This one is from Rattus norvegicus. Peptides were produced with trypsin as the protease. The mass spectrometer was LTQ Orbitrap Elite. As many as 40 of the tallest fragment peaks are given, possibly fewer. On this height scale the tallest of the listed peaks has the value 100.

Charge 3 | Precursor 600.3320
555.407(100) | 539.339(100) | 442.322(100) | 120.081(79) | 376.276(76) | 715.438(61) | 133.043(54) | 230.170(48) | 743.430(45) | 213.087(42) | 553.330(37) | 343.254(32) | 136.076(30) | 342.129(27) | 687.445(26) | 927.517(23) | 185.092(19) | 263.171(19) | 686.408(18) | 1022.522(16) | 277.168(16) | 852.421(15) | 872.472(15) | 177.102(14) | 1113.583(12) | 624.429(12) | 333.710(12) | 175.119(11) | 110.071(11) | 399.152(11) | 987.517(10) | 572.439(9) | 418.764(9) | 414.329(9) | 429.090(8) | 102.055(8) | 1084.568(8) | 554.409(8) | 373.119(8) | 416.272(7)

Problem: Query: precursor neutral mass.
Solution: Using (m/z − 1.00728) × 3, the mass is 1797.974 Da.

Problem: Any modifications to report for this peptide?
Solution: Yes, modified as follows: a TMT 6/10/11-plex tag on the N-terminus, carbamidomethylation on C4 and a TMT 6/10/11-plex tag on K11.

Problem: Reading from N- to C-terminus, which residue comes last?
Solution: Lysine, K.

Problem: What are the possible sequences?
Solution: [+229.1629]-LVIC[+57.0215]PDEGFYK[+229.1629]
P(correct): 99%
Could also be: none close

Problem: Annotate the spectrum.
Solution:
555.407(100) [b(3)+] | 539.339(100) [y(2)+] | 442.322(100) [b(2)+] | 120.081(79) [Imm-F] | 376.276(76) [y(1)+] | 715.438(61) [b(4)+] | 133.043(54) [Imm-C(cam)] | 230.170(48) [whole tag] | 743.430(45) [y(4)+] | 213.087(42) [int(PD)] | 553.330(37) [?] | 343.254(32) [b(1)+] | 136.076(30) [Imm-Y] | 342.129(27) [int(PDE)] | 687.445(26) [a(4)+] | 927.517(23) [b(6)+] | 185.092(19) [int(PD-CO)] | 263.171(19) [?] | 686.408(18) [y(3)+] | 1022.522(16) [?] | 277.168(16) [?] | 852.421(15) [?] | 872.472(15) [y(5)+] | 177.102(14) [?] | 1113.583(12) [b(8)+] | 624.429(12) [?] | 333.710(12) [?] | 175.119(11) [?] | 110.071(11) [?] | 399.152(11) [int(PDEG)] | 987.517(10) [?] | 572.439(9) [?] | 418.764(9) [?] | 414.329(9) [a(2)+] | 429.090(8) [?] | 102.055(8) [Imm-E] | 1084.568(8) [?] | 554.409(8) [?] | 373.119(8) [int(C[+57.0215]PD)] | 416.272(7) [?]

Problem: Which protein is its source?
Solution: Charged multivesicular body protein 2A (Ube2m, A0A8I5ZYZ8), residues 248 to 258 (other genes whose proteins hold it: 1).

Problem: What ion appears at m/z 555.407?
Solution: The ion observed at m/z 555.407 is b(3)+. It represents the first 3 residues (LVI), charge 1+.